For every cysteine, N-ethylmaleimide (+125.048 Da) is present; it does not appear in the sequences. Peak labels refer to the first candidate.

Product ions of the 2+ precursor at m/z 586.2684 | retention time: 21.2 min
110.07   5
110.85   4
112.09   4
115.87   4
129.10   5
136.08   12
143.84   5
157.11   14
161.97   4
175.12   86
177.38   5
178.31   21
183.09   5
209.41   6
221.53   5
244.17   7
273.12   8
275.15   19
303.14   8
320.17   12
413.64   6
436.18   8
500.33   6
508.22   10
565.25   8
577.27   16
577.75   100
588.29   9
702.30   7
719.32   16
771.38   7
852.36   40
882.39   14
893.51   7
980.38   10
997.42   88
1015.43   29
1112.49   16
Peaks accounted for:
y1: 175.12
y7: 852.36
y8: 1015.43
y8(2+): 508.22
b2: 320.17
b5: 588.29
b6: 719.32
b7: 882.39
b8: 997.42
y1-H2O: 157.11
y2-NH3: 273.12
y3-NH3: 436.18
b2-NH3: 303.14
b6-NH3: 702.30
b8-NH3: 980.38
prec-H2O(2+): 577.27
prec-NH3(2+): 577.75
Imm-R-NH3: 112.09
Imm-Y: 136.08
Call: RYPNGMYDR
Assignment confidence: 0.99
Alternatives: -
Theoretical neutral mass: 1170.5240 Da; Share of listed intensity explained: 77%; Bond coverage: 6 of 8; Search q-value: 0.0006; Order taken from the database: P3-G5

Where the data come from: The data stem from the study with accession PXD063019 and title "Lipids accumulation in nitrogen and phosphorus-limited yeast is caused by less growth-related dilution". Species listed for the study: Yarrowia lipolytica and Rhodotorula toruloides. Experimental condition: strain: IFO0880; material: cells; method: label-free data-dependent acquisition, Orbitrap Fusion Lumos. Digestion: trypsin. Fragment ions were generated by HCD.